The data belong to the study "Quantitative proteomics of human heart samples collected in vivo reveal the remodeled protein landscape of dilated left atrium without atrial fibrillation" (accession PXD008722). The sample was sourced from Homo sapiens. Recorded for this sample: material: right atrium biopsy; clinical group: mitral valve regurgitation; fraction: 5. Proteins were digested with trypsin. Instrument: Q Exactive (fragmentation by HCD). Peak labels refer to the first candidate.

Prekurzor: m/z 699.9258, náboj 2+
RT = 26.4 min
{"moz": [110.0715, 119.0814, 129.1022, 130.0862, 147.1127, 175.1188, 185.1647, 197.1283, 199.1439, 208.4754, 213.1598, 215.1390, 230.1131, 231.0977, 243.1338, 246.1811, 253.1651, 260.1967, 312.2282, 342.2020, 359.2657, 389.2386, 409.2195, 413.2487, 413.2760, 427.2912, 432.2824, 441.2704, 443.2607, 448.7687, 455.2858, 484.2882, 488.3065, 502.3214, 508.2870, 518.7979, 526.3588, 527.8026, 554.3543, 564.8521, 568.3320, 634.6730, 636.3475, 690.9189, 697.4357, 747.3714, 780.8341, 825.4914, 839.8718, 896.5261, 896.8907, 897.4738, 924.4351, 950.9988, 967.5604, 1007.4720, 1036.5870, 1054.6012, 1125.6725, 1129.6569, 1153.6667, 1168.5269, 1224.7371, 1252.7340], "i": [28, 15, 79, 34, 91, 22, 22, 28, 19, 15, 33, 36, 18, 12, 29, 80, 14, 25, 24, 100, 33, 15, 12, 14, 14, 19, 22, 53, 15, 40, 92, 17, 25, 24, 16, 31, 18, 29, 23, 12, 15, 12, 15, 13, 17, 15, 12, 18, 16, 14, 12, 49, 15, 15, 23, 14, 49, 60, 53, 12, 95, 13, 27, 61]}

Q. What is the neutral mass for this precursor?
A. 1397.837 Da, from (m/z − 1.00728) × 2.

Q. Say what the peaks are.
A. y1 +K (147.1127), y2 +V (246.1811), y4 +SV (432.2824), y11 (1129.6569), b6 (697.4357), b7 +Q (825.4914), b7++ (413.2487), b8 +A (896.5261), b8++ (448.7687), b9 +A (967.5604), b9++ (484.2882), b10 +S (1054.6012), b10++ (527.8026), b11 +V (1153.6667), b12 +V (1252.7340), y1-H2O (129.1022), y1-NH3 (130.0862), b2-NH3 (253.1651), b10-H2O (1036.5870), b10-H2O++ (518.7979), b11-H2O++ (568.3320), a11 (1125.6725), a12 (1224.7371), prec-H2O++ (690.9189), internal AAS (230.1131)

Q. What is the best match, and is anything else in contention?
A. IRVLSQQAASVVK [99%]

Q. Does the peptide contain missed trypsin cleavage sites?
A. Missed cleavages: 1; C-terminal to R2.